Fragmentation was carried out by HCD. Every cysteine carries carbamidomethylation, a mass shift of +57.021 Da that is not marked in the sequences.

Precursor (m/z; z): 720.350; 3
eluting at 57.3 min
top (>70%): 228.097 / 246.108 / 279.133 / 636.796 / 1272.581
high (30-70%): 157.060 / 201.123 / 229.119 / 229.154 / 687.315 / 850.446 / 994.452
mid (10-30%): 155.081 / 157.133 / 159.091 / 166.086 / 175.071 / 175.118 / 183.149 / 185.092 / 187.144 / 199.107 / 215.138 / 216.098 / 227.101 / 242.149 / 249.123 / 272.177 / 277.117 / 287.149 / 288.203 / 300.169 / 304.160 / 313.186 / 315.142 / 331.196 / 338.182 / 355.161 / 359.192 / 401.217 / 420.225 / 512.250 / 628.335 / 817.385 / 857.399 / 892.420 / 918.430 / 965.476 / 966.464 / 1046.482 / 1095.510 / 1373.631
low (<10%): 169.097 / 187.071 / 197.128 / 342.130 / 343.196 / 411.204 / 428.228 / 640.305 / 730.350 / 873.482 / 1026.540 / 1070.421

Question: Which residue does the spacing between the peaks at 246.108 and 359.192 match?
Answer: Observed difference: 113.084. Matching residue: leucine or isoleucine (L/I). Residue mass: 113.084.

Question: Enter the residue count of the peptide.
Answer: It contains 19 residues.

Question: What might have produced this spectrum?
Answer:
1) SSALQWLTPEQTSGKEHPY, firm

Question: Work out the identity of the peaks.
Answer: b3-H2O 228.097; y2 279.133; y11^2+ 636.796; y11 1272.581; b3 246.108; b2-H2O 157.060; y12^2+ 687.315; int. PE 227.101; int. WL-CO 272.177; W immonium 159.091; y8 918.430; int. TP 199.107; y15-NH3^2+ 892.420; b4 359.192; y12 1373.631; a4 331.196; int. LQ 242.149; int. WL 300.169; int. QW-CO 287.149; int. ALQ 313.186; y7 817.385; int. LT 215.138; int. WLT 401.217; y9 1046.482; int. LT-CO 187.144; b2 175.071; int. PEQ 355.161; int. QW 315.142; int. LT-H2O 197.128; int. LQW 428.228; y6 730.350

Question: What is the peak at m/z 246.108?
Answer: m/z 246.108 is labelled b3, which refers to the first 3 residues (SSA), charge 1+.